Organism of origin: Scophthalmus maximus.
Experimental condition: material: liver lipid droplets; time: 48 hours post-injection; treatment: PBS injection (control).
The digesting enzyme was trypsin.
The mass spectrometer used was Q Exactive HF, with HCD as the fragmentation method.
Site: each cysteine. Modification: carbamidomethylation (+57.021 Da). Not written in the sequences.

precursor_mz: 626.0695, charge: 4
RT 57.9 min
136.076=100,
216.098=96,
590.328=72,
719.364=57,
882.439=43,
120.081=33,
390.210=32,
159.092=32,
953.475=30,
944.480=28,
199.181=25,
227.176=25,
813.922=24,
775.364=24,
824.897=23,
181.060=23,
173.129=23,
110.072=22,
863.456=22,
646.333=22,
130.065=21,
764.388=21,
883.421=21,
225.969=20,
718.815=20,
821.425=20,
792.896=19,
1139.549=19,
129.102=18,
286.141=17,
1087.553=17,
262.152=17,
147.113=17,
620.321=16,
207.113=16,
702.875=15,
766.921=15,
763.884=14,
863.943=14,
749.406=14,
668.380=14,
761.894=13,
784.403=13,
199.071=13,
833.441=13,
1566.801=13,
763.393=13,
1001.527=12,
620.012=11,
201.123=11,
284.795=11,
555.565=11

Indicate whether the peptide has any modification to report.
No modifications to list.

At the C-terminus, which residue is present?
That is arginine (R).

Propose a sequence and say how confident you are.
SQIGDLYVVHHLWAYESLQSR [firm, 99%]

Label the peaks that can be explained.
110.072 immonium H, 136.076 immonium Y, 159.092 immonium W, 173.129 int(SL-CO), 199.071 b2-NH3, 201.123 int(SL), 216.098 b2, 262.152 y2, 286.141 int(IGD), 390.210 y3, 590.328 y5, 719.364 y6, 763.884 y12(2+), 764.388 y12(2+)+i, 882.439 y7, 944.480 y15(2+), 953.475 y8, 1139.549 y9

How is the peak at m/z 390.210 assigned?
m/z 390.210 is assigned as y3, that is, the last 3 residues (QSR), charge 1+.